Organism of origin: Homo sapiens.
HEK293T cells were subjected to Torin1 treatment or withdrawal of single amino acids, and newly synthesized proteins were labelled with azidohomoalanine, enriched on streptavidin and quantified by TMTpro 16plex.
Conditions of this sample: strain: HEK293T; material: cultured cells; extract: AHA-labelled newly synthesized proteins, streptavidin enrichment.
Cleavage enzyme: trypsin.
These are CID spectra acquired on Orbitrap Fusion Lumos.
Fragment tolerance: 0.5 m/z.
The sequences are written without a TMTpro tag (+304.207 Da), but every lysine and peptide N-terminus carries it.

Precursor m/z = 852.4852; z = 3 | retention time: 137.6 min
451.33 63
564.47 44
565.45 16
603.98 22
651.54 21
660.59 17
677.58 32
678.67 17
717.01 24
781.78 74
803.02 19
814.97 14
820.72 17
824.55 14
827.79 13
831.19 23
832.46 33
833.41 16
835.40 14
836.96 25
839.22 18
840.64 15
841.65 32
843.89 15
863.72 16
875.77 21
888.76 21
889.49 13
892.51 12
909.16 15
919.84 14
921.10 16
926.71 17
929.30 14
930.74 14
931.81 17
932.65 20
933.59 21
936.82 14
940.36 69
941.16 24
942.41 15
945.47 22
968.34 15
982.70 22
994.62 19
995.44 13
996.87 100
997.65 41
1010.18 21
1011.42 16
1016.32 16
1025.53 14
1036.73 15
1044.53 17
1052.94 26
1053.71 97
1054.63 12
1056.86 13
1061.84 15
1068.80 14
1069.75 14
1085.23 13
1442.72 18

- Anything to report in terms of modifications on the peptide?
  Negative.

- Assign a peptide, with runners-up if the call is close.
  VQSSYLHSLLEMGELLK
Reliability: confident, 99%

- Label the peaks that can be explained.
  b15++ at 996.87, b11++ at 781.78, b14++ at 940.36, y1+ at 451.33, y2+ at 564.47, y3+ at 677.58, b10++ at 717.01, b8++ at 603.98, b6+ at 982.70, b13++ at 875.77, b9-H2O++ at 651.54, y6+ at 994.62, b9++ at 660.59, y3+ isotope at 678.67, y2+ isotope at 565.45, y5+ at 863.72, y6+ isotope at 995.44

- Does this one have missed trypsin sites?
  Zero missed sites.

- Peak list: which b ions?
  b6, b8, b9, b10, b11, b13, b14 and b15.

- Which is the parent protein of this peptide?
  N-alpha-acetyltransferase 25, NatB auxiliary subunit (NAA25, Q14CX7), residues 945 to 961.